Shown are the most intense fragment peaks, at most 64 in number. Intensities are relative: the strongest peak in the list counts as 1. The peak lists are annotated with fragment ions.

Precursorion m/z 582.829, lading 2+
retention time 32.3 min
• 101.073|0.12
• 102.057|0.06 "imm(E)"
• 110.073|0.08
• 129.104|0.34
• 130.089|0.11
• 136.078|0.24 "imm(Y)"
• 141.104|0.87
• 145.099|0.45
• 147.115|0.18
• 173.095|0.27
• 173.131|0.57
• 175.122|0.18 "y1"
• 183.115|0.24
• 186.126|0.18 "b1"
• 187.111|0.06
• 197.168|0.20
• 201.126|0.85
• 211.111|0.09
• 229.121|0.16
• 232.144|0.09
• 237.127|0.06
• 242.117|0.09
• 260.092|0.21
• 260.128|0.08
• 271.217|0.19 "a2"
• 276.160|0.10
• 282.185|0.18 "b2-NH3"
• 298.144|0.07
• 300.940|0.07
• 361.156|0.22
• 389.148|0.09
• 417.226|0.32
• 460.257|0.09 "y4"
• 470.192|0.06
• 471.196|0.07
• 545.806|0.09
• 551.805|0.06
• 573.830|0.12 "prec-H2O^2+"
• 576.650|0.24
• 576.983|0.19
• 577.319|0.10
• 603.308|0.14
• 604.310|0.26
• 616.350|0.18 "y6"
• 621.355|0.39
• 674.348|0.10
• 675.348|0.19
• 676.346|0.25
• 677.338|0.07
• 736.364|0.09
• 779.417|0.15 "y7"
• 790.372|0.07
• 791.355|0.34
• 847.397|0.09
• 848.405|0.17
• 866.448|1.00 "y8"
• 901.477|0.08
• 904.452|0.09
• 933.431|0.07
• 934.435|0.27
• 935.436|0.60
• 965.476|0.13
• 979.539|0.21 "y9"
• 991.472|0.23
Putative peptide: (+57.02)-KISYGVGVER [50%]; or K(+57.02)ISYGVGVER [40%]
The site of the modification is ambiguous.
Taxon: Brochothrix thermosphacta
Neutral mass: 1163.643 Da

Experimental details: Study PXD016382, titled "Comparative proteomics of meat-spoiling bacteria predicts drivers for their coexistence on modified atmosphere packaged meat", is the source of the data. Conditions of this sample: material: bacterial cells; medium: meat simulation medium; time: exponential growth phase. The peptides come from proteins digested with trypsin. The fragmentation method was HCD, and the measurements were made on Q Exactive HF-X.